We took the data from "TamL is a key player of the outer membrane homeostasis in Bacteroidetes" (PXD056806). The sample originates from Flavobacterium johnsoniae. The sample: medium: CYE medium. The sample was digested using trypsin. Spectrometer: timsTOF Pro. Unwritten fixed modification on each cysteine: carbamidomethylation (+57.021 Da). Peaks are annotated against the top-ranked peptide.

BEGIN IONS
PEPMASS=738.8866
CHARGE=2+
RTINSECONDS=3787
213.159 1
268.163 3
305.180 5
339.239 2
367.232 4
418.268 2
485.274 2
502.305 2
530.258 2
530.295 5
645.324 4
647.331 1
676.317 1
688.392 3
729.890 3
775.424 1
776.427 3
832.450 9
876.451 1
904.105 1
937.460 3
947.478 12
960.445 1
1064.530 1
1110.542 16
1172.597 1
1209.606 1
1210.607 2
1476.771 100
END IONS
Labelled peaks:
ion	m/z
y3	305.180
y4	418.268
y7	688.392
y8	775.424
y9	832.450
y10	947.478
y11	1110.542
y12	1209.606
b3	268.163
b4	367.232
b5	530.295
b6	645.324
b10	960.445
b12	1172.597
a4	339.239
precursor-H2O(2+)	729.890
precursor	1476.771
Candidate peptides:
1. PGLVYDGSGNVIGTK (confidence 99%)
PTMs: none; Elemental formula: C65H105N17O22; Calculated monoisotopic mass: 1475.7620 Da; Precursor error: -2.3 ppm; Explained intensity: 90%; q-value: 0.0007; From protein: Iron complex outermembrane recepter protein (SAMN05444388_10522, A0A1M5NIL7); Residues: 593-607; Species: Flavobacterium johnsoniae; Measured neutral mass: 1475.759 Da